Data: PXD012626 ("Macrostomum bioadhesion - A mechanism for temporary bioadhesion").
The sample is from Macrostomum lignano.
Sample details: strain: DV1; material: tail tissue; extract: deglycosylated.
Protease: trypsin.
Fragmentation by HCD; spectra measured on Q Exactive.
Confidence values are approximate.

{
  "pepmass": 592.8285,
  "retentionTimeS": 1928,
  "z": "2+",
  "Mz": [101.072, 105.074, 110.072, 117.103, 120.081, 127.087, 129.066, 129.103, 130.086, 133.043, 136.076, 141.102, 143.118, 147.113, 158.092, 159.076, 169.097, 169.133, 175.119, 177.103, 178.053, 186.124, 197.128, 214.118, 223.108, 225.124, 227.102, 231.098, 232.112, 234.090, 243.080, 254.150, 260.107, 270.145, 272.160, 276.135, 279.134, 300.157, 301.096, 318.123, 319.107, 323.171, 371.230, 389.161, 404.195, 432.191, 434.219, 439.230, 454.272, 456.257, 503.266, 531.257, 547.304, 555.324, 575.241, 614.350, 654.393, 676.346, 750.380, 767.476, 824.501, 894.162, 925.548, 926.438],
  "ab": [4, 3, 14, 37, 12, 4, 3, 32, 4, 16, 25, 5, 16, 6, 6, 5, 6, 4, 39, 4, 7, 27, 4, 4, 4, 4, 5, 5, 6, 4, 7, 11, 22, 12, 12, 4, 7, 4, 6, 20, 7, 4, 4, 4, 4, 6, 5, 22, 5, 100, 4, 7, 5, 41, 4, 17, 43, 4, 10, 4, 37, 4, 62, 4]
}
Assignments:
175.119: y1
456.257: y4
555.324: y5
654.393: y6
767.476: y7
824.501: y8
925.548: y9
260.107: b2
531.257: b5
158.092: y1-NH3
439.230: y4-NH3
454.272: y9-H2O(2+)
232.112: a2
503.266: a5
159.076: TG internal
169.133: VP-CO internal
197.128: VP internal
254.150: TGL-H2O internal
272.160: TGL internal
301.096: C(+57.02)TG-H2O internal
319.107: C(+57.02)TG internal
371.230: TGLV internal
432.191: C(+57.02)TGL internal
133.043: C(cam) immonium
Candidates:
1. VC(+57.02)TGLVVPPSR: 0.99
Mods: carbamidomethylation on C2 | Elemental formula: C51H89N15O15S | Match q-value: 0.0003 | Precursor neutral mass: 1183.642 Da